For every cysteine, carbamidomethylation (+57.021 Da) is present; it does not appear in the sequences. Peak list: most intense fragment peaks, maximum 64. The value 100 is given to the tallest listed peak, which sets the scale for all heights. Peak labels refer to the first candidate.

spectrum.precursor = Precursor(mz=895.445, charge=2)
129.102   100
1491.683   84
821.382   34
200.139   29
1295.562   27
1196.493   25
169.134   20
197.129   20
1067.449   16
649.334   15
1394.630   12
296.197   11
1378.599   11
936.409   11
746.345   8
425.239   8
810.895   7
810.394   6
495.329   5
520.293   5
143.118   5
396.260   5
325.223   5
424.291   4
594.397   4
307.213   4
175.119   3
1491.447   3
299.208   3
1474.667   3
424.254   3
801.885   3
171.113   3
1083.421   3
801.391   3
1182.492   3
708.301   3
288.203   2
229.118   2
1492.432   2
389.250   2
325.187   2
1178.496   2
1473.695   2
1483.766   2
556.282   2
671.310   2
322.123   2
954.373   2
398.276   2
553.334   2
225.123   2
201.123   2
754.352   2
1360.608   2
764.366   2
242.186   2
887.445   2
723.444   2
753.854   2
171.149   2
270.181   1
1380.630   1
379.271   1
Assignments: 288.203 y2+ +RI, 389.250 y3+ +T, 520.293 y4+ +M, 649.334 y5+ +E, 764.366 y6+ +D, 821.382 y7+ +G, 936.409 y8+ +D, 1067.449 y9+ +M, 1196.493 y10+ +E, 1295.562 y11+ +V, 1394.630 y12+ +V, 1491.683 y13+ +P, 746.345 y13++, 810.394 y14++ +K, 171.113 b2+ +VA, 299.208 b3+ +K, 396.260 b4+ +P, 495.329 b5+ +V, 594.397 b6+ +V, 723.444 b7+ +E, 1474.667 y13-NH3+, 801.391 y14-H2O++, 801.885 y14-NH3++, 143.118 a2+, 169.134 int PV-CO, 197.129 int PV, 200.139 int AK, 201.123 int VE-CO, 229.118 int VE, 296.197 int PVV, 325.223 int KPV, 424.291 int KPVV, 425.239 int PVVE, 556.282 int PVVEM, 671.310 int PVVEMD, 810.895 y14++ iso1
ID: VAKPVVEMDGDEMTRI
ID confidence: 99%
Modified residues: none
Formula: C75H128N20O26S2
Share of listed intensity explained: 70%
Cleavages seen: 13 of 15
Protein: Isocitrate dehydrogenase [NADP], mitochondrial (IDH2, P48735)
Protein's organism: Homo sapiens
Precursor neutral mass: 1788.875 Da
Order not shown by the fragments: V1-A2, R15-I16

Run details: Biological source: Homo sapiens. Sample details: clinical group: histologically normal; time: adult; material: monocytes; extract: basic reversed-phase peptide fractionation; method: basic reversed-phase fractionation, LTQ Orbitrap Elite; fraction: 17. The peptide ions were fragmented by HCD.